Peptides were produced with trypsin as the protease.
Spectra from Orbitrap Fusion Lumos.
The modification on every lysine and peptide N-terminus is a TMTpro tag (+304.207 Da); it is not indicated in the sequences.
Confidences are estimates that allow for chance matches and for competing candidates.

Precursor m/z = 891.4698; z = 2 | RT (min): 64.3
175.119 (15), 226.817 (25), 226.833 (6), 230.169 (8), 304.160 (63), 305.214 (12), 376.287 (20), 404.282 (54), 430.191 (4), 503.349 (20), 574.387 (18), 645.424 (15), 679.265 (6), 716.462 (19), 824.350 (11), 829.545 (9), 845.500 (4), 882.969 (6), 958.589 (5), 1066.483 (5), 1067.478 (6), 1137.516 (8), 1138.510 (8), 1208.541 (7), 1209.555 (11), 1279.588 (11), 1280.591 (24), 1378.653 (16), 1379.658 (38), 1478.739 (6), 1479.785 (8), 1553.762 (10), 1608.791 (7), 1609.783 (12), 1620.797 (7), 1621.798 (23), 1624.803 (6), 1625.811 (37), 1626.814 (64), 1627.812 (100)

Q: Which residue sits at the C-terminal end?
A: Arginine [R].

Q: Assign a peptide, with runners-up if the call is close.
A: VVAAAIEQNYDER 99%

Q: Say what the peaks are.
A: 304.160 y2 | 404.282 b1 | 376.287 a1 | 503.349 b2 | 716.462 b5 | 574.387 b3 | 1378.653 y12 | 645.424 b4 | 175.119 y1 | 305.214 cleaved tag | 824.350 y6 | 1279.588 y11 | 1209.555 y10 13C | 829.545 b6 | 1138.510 y9 13C | 1137.516 y9 | 1208.541 y10 | 679.265 y5-NH3 | 1067.478 y8 13C | 958.589 b7 | 1066.483 y8

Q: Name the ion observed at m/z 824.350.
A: The signal at m/z 824.350 corresponds to y6, namely the last 6 residues (QNYDER), charge 1+.

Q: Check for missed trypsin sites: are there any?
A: No missed cleavages.

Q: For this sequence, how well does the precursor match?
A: The theoretical value, m/z 891.4713, yields a relative error of -1.7 ppm.